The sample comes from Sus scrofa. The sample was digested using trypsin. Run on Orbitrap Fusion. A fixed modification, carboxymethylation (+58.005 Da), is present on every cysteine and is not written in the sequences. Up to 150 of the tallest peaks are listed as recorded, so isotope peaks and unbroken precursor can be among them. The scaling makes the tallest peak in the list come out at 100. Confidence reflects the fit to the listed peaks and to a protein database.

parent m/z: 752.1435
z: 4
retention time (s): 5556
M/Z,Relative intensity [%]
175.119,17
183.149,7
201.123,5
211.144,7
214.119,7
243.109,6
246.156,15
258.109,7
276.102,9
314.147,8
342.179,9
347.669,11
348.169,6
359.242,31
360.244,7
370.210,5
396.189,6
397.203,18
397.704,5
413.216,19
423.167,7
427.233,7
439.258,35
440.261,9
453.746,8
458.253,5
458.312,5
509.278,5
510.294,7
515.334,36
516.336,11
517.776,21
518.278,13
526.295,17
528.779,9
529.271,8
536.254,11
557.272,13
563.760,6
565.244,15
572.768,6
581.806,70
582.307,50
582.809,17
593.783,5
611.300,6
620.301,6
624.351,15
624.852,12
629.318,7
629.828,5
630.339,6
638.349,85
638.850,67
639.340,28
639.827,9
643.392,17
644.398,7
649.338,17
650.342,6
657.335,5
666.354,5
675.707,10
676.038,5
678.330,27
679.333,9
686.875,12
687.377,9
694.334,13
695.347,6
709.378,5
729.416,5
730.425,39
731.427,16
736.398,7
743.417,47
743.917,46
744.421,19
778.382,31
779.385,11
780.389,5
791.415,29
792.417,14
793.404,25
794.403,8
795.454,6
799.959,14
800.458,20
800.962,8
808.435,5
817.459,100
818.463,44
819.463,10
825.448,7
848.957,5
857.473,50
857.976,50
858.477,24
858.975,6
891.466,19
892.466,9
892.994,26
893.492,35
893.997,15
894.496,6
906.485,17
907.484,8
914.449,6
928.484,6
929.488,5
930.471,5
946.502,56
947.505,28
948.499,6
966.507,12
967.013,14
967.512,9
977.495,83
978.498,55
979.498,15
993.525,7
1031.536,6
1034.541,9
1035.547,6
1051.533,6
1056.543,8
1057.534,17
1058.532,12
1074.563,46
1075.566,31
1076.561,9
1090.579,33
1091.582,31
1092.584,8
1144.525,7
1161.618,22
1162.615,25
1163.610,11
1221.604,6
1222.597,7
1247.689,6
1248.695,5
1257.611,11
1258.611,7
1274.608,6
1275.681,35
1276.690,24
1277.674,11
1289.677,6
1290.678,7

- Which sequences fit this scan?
  DRDAVHVLQQLPLLDAM[Oxidation]QESSQGVLAR
Probability correct: 0.99
Alternatives: n/a

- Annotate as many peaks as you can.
  175.119 = y1 | 183.149 = LP-28 internal | 211.144 = LP internal | 246.156 = y2 | 258.109 = QE internal | 276.102 = M[Oxidation]Q internal | 347.669 = b6^2 | 348.169 = b6^2 isotope | 359.242 = y3 | 360.244 = y3 isotope | 370.210 = LQQ internal | 397.203 = b7^2 | 397.704 = b7^2 isotope | 439.258 = PLLD internal | 440.261 = PLLD internal isotope | 453.746 = b8^2 | 458.253 = b12^3 | 458.312 = y4 | 510.294 = PLLDA internal | 515.334 = y5 | 516.336 = y5 isotope | 517.776 = b9^2 | 518.278 = b9^2 isotope | 528.779 = y10-18^2 | 529.271 = y10-17^2 | 557.272 = b5 | 581.806 = b10^2 | 582.307 = b10^2 isotope | 582.809 = b10^2 2nd isotope | 611.300 = y11^2 | 638.349 = b11^2 | 638.850 = b11^2 isotope | 643.392 = y6 | 644.398 = y6 isotope | 657.335 = PLLDAM[Oxidation] internal | 686.875 = b12^2 | 687.377 = b12^2 isotope | 694.334 = b6 | 730.425 = y7 | 731.427 = y7 isotope | 743.417 = b13^2 | 743.917 = b13^2 isotope | 744.421 = b13^2 2nd isotope | 793.404 = b7 | 794.403 = b7 isotope | 799.959 = b14^2 | 800.458 = b14^2 isotope | 800.962 = b14^2 2nd isotope | 817.459 = y8 | 818.463 = y8 isotope | 819.463 = y8 2nd isotope | 848.957 = b15-17^2 | 857.473 = b15^2 | 857.976 = b15^2 isotope | 858.477 = b15^2 2nd isotope | 858.975 = b15^2 3rd isotope | 892.994 = b16^2 | 893.492 = b16^2 isotope | 893.997 = b16^2 2nd isotope | 894.496 = b16^2 3rd isotope | 906.485 = b8 | 907.484 = b8 isotope | 928.484 = y9-18 | 929.488 = y9-18 isotope | 946.502 = y9 | 947.505 = y9 isotope | 966.507 = b17^2 | 967.013 = b17^2 isotope | 967.512 = b17^2 2nd isotope | 1034.541 = b9 | 1035.547 = b9 isotope | 1056.543 = y10-18 | 1057.534 = y10-17 | 1058.532 = y10-17 isotope | 1074.563 = y10 | 1075.566 = y10 isotope | 1076.561 = y10 2nd isotope | 1221.604 = y11 | 1222.597 = y11 isotope | 1247.689 = a11 | 1248.695 = a11 isotope | 1275.681 = b11 | 1276.690 = b11 isotope

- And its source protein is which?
  BPI fold containing family B member 1 (BPIFB1, A0A4X1T1S8), residues 46 to 72.

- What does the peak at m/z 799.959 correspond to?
  The peak at m/z 799.959 comes from b14^2, that is, the first 14 residues (DRDAVHVLQQLPLL), charge 2+.

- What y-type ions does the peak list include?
  y1, y2, y3, y4, y5, y6, y7, y8, y9, y10 and y11.